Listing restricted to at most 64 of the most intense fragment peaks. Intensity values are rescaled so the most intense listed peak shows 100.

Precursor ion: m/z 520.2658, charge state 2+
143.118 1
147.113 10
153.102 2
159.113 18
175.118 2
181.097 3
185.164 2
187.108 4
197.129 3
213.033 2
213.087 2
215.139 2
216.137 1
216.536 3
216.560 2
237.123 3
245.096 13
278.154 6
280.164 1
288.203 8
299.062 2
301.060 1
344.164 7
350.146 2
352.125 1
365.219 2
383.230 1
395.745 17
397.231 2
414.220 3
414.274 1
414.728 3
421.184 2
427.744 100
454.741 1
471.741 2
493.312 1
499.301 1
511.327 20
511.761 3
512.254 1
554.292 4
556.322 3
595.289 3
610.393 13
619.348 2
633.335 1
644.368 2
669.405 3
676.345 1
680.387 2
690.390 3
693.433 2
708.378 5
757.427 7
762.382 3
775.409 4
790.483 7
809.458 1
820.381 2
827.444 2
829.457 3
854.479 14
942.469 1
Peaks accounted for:
| m/z | ion |
|---|---|
| 147.113 | y1 |
| 278.154 | y2 |
| 619.348 | y5 |
| 690.390 | y6 |
| 827.444 | y7 |
| 942.469 | y8 |
| 471.741 | y8++ |
| 213.087 | b2 |
| 350.146 | b3 |
| 421.184 | b4 |
| 633.335 | b6 |
| 762.382 | b7 |
Proposed peptide: PDHAVLEMK
Confidence: fairly high, 90%
Close rivals: none in contention
PTMs: none | Precursor mass error: +0.2 ppm | Matched intensity: 10% | Cleavages seen: 7 of 8 | Protein's organism: Bos taurus | Cleavage: one end was not made by the enzyme | Order taken from the database: V5-L6

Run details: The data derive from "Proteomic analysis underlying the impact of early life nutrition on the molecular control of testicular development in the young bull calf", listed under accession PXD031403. Source species: Bos taurus. Recorded for this sample: material: testes parenchyma. Protease: trypsin. The peptide ions were fragmented by HCD; the mass spectrometer was Q Exactive.